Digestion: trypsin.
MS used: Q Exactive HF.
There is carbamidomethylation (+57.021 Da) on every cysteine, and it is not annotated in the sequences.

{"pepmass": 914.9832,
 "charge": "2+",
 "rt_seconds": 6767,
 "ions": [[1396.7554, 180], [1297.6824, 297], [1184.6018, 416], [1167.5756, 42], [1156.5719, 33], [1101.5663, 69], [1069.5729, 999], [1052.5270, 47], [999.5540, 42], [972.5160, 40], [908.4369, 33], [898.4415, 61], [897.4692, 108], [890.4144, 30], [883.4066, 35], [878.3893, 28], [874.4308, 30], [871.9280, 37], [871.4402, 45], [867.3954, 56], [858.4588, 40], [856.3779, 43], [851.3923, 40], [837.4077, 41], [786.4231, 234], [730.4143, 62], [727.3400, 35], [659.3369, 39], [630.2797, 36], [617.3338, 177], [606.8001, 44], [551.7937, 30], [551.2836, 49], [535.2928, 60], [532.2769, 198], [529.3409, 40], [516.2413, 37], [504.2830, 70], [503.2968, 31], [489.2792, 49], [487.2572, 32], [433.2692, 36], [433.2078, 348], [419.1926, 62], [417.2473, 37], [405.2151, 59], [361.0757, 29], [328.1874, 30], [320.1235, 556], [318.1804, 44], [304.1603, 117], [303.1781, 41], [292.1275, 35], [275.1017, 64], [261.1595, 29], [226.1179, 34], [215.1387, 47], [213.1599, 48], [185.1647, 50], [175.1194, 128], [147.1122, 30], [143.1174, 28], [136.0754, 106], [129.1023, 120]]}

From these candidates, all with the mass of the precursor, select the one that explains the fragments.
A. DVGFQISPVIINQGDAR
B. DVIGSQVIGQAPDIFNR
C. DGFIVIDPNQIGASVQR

C

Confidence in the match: almost certain, 99%
Ions assigned:
* 175.1194 = y1
* 185.1647 = internal IV-CO
* 213.1599 = internal IV
* 261.1595 = internal FI
* 292.1275 = a3
* 303.1781 = y2
* 318.1804 = internal GFI
* 320.1235 = b3
* 328.1874 = internal VID
* 405.2151 = a4
* 417.2473 = internal GFIV
* 433.2078 = b4
* 489.2792 = y4
* 504.2830 = a5
* 532.2769 = b5
* 535.2928 = y10(2+)
* 617.3338 = y6
* 730.4143 = y7
* 972.5160 = y9
* 1069.5729 = y10
* 1167.5756 = y11-NH3
* 1184.6018 = y11
* 1297.6824 = y12
* 1396.7554 = y13